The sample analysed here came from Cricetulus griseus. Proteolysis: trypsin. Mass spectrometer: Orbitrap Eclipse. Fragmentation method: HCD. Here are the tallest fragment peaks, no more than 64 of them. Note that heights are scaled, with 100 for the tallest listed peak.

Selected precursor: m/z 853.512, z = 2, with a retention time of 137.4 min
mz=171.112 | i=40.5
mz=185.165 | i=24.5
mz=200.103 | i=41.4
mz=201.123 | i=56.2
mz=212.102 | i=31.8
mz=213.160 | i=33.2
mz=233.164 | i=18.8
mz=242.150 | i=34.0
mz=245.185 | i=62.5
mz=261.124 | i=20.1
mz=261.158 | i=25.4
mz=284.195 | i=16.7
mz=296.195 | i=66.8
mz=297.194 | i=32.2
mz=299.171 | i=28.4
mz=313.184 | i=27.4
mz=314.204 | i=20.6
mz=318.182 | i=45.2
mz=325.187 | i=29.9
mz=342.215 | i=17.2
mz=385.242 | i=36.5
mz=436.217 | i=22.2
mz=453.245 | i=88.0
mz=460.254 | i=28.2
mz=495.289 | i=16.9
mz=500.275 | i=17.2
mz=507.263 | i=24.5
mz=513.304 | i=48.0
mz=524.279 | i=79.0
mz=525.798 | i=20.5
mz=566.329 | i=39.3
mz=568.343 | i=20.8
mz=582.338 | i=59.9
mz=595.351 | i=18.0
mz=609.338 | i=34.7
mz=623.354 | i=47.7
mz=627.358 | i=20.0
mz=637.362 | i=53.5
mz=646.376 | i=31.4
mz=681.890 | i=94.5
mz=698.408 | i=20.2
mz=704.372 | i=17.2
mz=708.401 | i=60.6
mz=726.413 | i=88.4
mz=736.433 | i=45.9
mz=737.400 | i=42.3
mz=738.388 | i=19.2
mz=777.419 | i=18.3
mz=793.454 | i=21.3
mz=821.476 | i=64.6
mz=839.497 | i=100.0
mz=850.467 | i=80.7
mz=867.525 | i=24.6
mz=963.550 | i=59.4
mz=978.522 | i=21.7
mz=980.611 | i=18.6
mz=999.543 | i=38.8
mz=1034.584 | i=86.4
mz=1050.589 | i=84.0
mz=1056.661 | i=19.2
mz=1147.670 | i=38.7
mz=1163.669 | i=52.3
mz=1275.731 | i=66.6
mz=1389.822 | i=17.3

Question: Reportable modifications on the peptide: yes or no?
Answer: The answer is no.

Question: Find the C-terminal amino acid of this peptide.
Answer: Leucine or isoleucine (L/I)

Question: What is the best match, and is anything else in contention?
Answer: VTIAQGGVLPNIQAVLL
Estimated confidence: 99%

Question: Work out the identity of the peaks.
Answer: 839.497 -> b(9), 726.413 -> b(8), 453.245 -> internal-PNIQ, 1050.589 -> b(11), 524.279 -> internal-PNIQA, 296.195 -> b(3)-18, 821.476 -> b(9)-18, 245.185 -> y(2), 708.401 -> b(8)-18, 201.123 -> b(2), 1163.669 -> b(12), 513.304 -> b(5), 385.242 -> b(4), 609.338 -> b(7)-18, 325.187 -> internal-LPN, 299.171 -> internal-QAV, 313.184 -> internal-IAQ, 867.525 -> y(8), 314.204 -> b(3), 980.611 -> y(9), 495.289 -> b(5)-18, 284.195 -> internal-AVL

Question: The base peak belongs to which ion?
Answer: The ion b(9) accounts for m/z 839.497: the first 9 residues (VTIAQGGVL), charge 1+.

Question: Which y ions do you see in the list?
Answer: y2, y8 and y9.

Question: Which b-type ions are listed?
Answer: b2, b3, b4, b5, b8, b9, b11 and b12.